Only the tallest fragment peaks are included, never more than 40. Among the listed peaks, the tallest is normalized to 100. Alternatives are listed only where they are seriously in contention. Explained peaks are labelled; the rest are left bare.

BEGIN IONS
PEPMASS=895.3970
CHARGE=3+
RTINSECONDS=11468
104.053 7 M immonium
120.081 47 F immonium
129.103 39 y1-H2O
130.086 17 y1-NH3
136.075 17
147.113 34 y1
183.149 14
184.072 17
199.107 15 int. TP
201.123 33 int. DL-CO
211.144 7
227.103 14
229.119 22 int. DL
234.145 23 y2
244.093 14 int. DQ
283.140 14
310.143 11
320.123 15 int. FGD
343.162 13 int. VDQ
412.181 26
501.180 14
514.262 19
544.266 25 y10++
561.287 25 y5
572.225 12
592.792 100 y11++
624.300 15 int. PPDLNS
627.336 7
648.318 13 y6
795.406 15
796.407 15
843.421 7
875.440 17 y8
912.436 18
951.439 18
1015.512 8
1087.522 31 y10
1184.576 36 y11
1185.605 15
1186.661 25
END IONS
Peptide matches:
* SGVDQM(ox)DLFGDMSTPPDLNSPTESK (confidence 0.50)
* SGVDQMDLFGDM(ox)STPPDLNSPTESK (confidence 0.40)
The site of the modification is ambiguous.
From protein: Disabled homolog 2 (DAB2, P98082)
Organism: Homo sapiens

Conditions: Species: Homo sapiens. Conditions of this sample: material: primary fibroblasts; treatment: interleukin 1-beta; extract: cytoplasmic fraction; method: Q Exactive, data-dependent, label-free. Peptides were produced with trypsin as the protease. The technique used to fragment the peptides was HCD.